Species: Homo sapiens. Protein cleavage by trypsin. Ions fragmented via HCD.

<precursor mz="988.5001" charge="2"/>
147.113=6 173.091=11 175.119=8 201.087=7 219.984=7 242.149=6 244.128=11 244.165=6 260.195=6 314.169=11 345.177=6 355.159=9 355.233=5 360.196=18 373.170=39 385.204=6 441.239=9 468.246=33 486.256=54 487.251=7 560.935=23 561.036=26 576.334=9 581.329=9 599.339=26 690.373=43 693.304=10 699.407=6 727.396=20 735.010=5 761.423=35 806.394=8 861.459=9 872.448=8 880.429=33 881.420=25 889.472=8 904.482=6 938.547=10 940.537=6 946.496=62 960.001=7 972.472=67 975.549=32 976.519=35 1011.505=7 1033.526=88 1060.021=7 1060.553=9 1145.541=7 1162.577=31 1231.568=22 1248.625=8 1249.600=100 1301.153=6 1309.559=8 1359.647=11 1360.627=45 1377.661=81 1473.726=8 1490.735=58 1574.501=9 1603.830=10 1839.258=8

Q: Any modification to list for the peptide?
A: Yes, deamidation on Q9.

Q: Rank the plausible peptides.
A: TAAELLQSQ[+0.9840]GSQAGGSQTLK (99%)

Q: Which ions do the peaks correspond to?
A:
ion	m/z
y1	147.113
b2	173.091
int AE	201.087
int LQ	242.149
b3	244.128
y2	260.195
int AEL	314.169
a4	345.177
b4-H2O	355.159
int LLQ	355.233
b4	373.170
b5-H2O	468.246
b5	486.256
y5	576.334
b6-H2O	581.329
b6	599.339
y7	690.373
a7	699.407
b7	727.396
y8	761.423
y9-NH3	872.448
y9	889.472
y11	1033.526
y12-NH3	1145.541
y12	1162.577
y13	1249.600
y14-H2O	1359.647
y14-NH3	1360.627
y14	1377.661
y15-NH3	1473.726
y15	1490.735
y16	1603.830